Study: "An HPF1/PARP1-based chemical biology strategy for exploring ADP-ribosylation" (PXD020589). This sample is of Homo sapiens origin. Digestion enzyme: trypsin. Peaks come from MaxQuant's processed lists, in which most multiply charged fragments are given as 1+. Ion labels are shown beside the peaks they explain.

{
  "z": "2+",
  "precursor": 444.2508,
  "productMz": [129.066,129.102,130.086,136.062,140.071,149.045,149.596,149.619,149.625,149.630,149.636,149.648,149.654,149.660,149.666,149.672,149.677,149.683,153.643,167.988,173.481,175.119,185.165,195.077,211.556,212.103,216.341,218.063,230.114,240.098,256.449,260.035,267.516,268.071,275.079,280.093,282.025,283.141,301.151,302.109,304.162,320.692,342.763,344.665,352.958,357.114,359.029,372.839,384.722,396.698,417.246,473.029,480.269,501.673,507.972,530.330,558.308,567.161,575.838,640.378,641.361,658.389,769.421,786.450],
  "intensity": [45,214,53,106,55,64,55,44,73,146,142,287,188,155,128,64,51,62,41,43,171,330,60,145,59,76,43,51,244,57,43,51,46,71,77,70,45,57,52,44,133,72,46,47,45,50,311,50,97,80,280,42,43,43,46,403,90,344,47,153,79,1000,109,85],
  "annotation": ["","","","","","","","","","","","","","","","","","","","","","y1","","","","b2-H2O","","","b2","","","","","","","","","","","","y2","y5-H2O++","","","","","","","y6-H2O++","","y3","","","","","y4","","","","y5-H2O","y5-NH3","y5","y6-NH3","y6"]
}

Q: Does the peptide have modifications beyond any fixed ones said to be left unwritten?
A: No, there is none to report.

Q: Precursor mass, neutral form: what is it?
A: 886.487 Da; that is (m/z − 1.00728) times 2.

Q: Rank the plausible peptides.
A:
  TQQLLER (prob. 99%)

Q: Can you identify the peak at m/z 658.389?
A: The peak at m/z 658.389 is the ion y5, which here means the last 5 residues (QLLER), charge 1+.

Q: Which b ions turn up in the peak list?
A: b2.

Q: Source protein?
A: Large ribosomal subunit protein mL38 (MRPL38, Q96DV4), residues 100 to 106.

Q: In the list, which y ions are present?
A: y1, y2, y3, y4, y5 and y6.